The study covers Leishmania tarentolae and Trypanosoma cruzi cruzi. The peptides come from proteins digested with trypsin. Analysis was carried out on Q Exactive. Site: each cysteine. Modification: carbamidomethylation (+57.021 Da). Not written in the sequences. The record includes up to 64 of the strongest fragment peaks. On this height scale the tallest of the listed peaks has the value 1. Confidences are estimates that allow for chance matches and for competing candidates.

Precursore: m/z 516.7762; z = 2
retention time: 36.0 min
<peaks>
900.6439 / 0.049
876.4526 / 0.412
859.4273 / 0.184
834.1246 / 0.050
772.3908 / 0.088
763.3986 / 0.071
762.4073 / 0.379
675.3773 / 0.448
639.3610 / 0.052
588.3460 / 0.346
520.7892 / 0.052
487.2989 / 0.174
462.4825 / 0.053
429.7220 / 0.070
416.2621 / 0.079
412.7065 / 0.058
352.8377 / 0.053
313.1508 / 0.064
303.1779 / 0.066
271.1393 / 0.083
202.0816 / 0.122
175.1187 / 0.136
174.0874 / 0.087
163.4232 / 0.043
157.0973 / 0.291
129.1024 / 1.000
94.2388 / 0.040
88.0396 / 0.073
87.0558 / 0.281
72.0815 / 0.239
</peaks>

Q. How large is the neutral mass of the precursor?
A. The neutral mass is 1031.538 Da, from (m/z − 1.00728) × 2.

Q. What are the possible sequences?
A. GVNSSTALQR
Estimated confidence: 99%
Not ruled out: none found

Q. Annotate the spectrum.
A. 175.1187 y1 | 303.1779 y2 | 416.2621 y3 | 487.2989 y4 | 588.3460 y5 | 675.3773 y6 | 762.4073 y7 | 876.4526 y8 | 157.0973 b2 | 271.1393 b3 | 859.4273 y8-NH3 | 429.7220 y8-H2O^2 | 129.1024 a2 | 174.0874 internal NS-CO | 202.0816 internal NS | 72.0815 immonium V | 87.0558 immonium N

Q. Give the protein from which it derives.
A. Rhodanese domain-containing protein (C4B63_72g81, A0A2V2UZ67, Trypanosoma cruzi), residues 111 to 120; the same sequence is also encoded elsewhere (other genes: 2).

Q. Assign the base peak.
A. m/z 129.1024 is labelled a2, which refers to the first 2 residues (GV), charge 1+, minus CO.

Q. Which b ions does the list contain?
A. b2 and b3.

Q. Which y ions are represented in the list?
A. y1, y2, y3, y4, y5, y6, y7 and y8.